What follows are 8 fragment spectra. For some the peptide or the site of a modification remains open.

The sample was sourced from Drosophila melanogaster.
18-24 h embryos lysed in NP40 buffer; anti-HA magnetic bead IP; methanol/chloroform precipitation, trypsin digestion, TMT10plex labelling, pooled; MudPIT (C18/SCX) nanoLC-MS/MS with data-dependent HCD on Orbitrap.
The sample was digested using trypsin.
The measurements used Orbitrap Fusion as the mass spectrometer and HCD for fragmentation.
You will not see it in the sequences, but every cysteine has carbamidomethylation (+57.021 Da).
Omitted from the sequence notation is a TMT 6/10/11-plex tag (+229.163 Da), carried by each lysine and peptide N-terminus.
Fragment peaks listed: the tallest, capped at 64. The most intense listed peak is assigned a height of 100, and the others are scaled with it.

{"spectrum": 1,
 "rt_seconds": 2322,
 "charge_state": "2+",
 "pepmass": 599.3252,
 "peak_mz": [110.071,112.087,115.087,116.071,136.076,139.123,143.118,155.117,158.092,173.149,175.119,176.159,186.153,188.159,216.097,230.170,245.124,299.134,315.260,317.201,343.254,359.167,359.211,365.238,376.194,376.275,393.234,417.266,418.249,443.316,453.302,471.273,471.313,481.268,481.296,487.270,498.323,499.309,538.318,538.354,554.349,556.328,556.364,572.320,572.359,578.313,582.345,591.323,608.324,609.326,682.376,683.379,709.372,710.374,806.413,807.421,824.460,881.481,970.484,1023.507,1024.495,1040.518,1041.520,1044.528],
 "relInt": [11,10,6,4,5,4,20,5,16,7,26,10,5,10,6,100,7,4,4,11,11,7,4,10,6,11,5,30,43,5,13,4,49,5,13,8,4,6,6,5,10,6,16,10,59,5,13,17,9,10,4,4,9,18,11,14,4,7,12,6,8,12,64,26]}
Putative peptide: YSQTIGGSR (prob. 90%)
Theoretical neutral mass: 1196.6352 Da; Protein match: Large ribosomal subunit protein eL15 (RpL15, O17445); Order not fixed by the main ion series: S2-Q3, G6-S8
Fragment ions:
- intact tag, 230.170
- y1, 175.119
- y1-NH3, 158.092
- y6-H2O, 572.320
- immonium R-NH3, 112.087
- a1, 365.238
- b3, 608.324
- b4, 709.372
- y4-NH3, 359.167
- y2-NH3, 245.124
- y4, 376.194
- immonium Y, 136.076
- b1, 393.234

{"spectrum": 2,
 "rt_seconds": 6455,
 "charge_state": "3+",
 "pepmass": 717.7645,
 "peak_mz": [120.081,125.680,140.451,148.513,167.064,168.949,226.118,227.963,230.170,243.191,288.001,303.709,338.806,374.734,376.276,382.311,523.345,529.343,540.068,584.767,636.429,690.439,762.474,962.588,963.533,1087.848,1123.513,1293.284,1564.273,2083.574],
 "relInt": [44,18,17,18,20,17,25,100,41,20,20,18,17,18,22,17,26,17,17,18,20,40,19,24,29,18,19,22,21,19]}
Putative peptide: FISLASDLLPQTLFK (prob. 90%)
Theoretical neutral mass: 2150.2757 Da; Protein match: Nuclear pore complex protein Nup205 (Nup205, Q8IQV9); Order not fixed by the main ion series: F1-L4, A5-D7, P10-T12
Fragment ions:
- immonium F, 120.081
- intact tag, 230.170
- b4, 690.439
- b7, 963.533
- y2, 523.345
- y6, 962.588
- y1, 376.276
- y3, 636.429

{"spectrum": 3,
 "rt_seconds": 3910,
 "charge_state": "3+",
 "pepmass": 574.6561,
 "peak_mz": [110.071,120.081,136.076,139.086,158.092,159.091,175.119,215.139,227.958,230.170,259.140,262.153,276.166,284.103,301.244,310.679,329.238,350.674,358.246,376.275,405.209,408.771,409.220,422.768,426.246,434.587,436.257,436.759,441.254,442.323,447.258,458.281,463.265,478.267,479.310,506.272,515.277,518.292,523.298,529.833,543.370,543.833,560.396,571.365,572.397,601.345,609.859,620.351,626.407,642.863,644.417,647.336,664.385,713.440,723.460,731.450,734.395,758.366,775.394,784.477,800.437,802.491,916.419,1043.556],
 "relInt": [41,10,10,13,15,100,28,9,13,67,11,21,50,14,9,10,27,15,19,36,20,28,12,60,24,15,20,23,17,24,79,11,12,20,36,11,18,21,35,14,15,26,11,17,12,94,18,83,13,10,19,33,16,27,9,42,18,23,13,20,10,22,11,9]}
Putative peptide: VLTTSAWNPPPGPR (prob. 99%)
Theoretical neutral mass: 1720.9463 Da; Protein match: Protein clueless (clu, A1ZAB5); Order not fixed by the main ion series: P11-P13
Fragment ions:
- immonium W, 159.091
- y6, 620.351
- intact tag, 230.170
- b5, 731.450
- y5, 523.298
- y1, 175.119
- b5-H2O, 713.440
- b1, 329.238
- y4, 426.246
- b2, 442.323
- b6, 802.491
- y5^2, 262.153
- b6-H2O, 784.477
- b4, 644.417
- y7, 734.395
- b3, 543.370
- y1-NH3, 158.092
- b4-H2O, 626.407
- y4-NH3, 409.220
- y5-NH3, 506.272
- y6^2, 310.679
- a1, 301.244

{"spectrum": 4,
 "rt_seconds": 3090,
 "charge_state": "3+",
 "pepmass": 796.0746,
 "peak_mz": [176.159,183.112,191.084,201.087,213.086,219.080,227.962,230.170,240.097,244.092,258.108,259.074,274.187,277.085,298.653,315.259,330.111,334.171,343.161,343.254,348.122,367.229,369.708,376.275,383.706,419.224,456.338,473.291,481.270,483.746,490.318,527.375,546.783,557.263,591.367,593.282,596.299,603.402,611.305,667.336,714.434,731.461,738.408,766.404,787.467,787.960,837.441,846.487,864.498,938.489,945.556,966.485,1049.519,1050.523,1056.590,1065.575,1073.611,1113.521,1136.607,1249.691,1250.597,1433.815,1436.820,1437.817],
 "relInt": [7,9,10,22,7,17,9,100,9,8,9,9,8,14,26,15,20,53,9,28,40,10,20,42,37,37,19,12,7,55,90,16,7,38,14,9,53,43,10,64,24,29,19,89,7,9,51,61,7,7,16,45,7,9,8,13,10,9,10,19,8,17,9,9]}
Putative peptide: HNDAVAEM(+15.99)AEQVDQLNK (prob. 99%)
Theoretical neutral mass: 2385.2000 Da; Order not fixed by the main ion series: A9-E10
Fragment ions:
- intact tag, 230.170
- y2, 490.318
- b5, 766.404
- b4, 667.336
- y5, 846.487
- b7^2, 483.746
- b4^2, 334.171
- b3, 596.299
- b6, 837.441
- b7, 966.485
- y3, 603.402
- y1, 376.275
- internal AEM(+15.99), 348.122
- b8^2, 557.263
- b5^2, 383.706
- b6^2, 419.224
- y4, 731.461
- b3^2, 298.653
- y4-NH3, 714.434
- internal AE, 201.087
- internal AEM(+15.99)-H2O, 330.111
- a5, 738.408
- internal M(+15.99)A, 219.080
- y6, 945.556
- internal EM(+15.99), 277.085
- b1, 367.229
- y7, 1073.611
- internal M(+15.99)A-CO, 191.084
- b8, 1113.521
- internal EQ-H2O, 240.097
- internal QVD, 343.161
- internal EQ, 258.108
- b8-CH4SO+i, 1050.523
- internal EM(+15.99)-H2O, 259.074
- internal DQ, 244.092
- y7-NH3, 1056.590
- b2, 481.270
- a7, 938.489
- b8-CH4SO, 1049.519

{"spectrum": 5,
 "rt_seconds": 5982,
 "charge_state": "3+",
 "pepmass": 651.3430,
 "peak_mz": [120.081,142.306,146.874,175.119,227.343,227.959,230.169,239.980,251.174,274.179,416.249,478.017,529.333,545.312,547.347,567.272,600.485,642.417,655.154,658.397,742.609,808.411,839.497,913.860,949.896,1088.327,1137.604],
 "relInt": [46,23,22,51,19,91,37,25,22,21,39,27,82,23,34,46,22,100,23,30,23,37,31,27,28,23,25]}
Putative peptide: WLLQCVDLQMFNR (prob. 99%)
Theoretical neutral mass: 1951.0011 Da; Protein match: Karst, isoform E (kst, A8JNJ6); Order not fixed by the main ion series: Q4-D7, L8-Q9, M10-N12
Fragment ions:
- b3, 642.417
- b2, 529.333
- y1, 175.119
- y4, 567.272
- immonium F, 120.081
- b1, 416.249
- intact tag, 230.169
- y6, 808.411

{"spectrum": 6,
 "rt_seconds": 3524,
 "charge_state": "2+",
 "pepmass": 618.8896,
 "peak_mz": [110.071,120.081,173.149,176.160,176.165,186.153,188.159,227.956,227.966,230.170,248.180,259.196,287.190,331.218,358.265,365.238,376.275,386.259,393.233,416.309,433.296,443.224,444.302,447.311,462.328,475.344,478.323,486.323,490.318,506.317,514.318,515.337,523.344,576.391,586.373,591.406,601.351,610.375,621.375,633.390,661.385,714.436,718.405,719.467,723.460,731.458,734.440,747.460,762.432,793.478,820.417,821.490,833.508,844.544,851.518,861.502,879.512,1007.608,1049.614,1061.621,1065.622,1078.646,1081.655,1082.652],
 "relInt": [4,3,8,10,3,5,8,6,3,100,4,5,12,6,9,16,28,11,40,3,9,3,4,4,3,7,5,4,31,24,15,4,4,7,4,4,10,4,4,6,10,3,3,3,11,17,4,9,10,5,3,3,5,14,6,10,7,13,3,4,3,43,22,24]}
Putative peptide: GVQFTVK (prob. 98%)
Theoretical neutral mass: 1235.7644 Da; Protein match: Intermembrane lipid transfer protein Vps13 (Vps13, A1Z713); Order not fixed by the main ion series: none
Fragment ions:
- intact tag, 230.170
- y1, 376.275
- b3, 514.318
- b1, 287.190
- b2, 386.259
- y4, 723.460
- b4, 661.385
- b5, 762.432
- b6, 861.502
- a2, 358.265
- y2, 475.344
- y3, 576.391
- y5, 851.518
- a4, 633.390
- a1, 259.196
- y5-H2O, 833.508
- a5, 734.440
- a3, 486.323
- precursor-NH3^2, 610.375
- immonium F, 120.081

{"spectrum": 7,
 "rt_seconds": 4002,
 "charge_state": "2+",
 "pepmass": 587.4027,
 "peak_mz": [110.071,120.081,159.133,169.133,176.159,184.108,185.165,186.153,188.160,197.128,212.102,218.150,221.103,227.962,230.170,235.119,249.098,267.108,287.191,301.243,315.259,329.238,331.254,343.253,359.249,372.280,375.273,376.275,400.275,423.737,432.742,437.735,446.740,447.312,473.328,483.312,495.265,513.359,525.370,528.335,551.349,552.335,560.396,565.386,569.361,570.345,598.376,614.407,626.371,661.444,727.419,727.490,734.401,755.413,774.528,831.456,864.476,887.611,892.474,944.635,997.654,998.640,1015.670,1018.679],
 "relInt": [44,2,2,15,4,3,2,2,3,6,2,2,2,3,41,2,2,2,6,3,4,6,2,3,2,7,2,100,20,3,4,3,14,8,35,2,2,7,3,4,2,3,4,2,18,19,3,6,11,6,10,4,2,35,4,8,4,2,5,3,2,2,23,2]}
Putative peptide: AVLLTAK (prob. 30%); AVIITAK (prob. 30%); AVLTLAK (prob. 15%); another sequence or form (prob. 25%)
Fragment ions for the leading candidate:
- y1, 376.275
- intact tag, 230.170
- b2, 400.275
- y2, 447.312
- a2, 372.280
- b3, 513.359
- y4, 661.444
- y5, 774.528
- b5, 727.490
- y1-NH3, 359.249

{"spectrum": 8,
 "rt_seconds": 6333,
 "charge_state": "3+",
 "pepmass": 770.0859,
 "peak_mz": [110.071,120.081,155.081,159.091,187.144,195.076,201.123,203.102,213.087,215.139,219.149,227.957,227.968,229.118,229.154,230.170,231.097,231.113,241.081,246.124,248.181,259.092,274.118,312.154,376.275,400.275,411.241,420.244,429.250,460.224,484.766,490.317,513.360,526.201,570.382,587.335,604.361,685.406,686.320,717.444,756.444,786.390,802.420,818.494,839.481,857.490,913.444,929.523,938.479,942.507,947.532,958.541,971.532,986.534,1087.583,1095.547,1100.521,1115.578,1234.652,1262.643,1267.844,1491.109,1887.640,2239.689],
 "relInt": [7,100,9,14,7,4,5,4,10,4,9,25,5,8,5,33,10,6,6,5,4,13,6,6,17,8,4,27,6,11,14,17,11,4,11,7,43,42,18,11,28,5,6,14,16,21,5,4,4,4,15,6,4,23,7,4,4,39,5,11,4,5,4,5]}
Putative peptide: GLLGDATEEFVETLNNK (prob. 99%)
Theoretical neutral mass: 2307.2364 Da; Protein match: Protein purity of essence (poe, Q9VLT5); Order not fixed by the main ion series: G1-L2
Fragment ions:
- immonium F, 120.081
- y3, 604.361
- b5, 685.406
- b9, 1115.578
- intact tag, 230.170
- b6, 756.444
- b8, 986.534
- b7, 857.490
- y1, 376.275
- y2, 490.317
- b7-H2O, 839.481
- y6, 947.532
- y5, 818.494
- internal EE, 259.092
- b3, 513.360
- b10, 1262.643
- b4, 570.382
- y4, 717.444
- internal TE, 231.097
- internal TE-H2O, 213.087
- b2, 400.275
- internal VE, 229.118
- y3-NH3, 587.335
- internal TL-CO, 187.144
- a9, 1087.583
- internal EE-H2O, 241.081
- a8, 958.541
- internal VE-CO, 201.123
- a10, 1234.652
- internal TL, 215.139
- internal TE-CO, 203.102
- y6-H2O, 929.523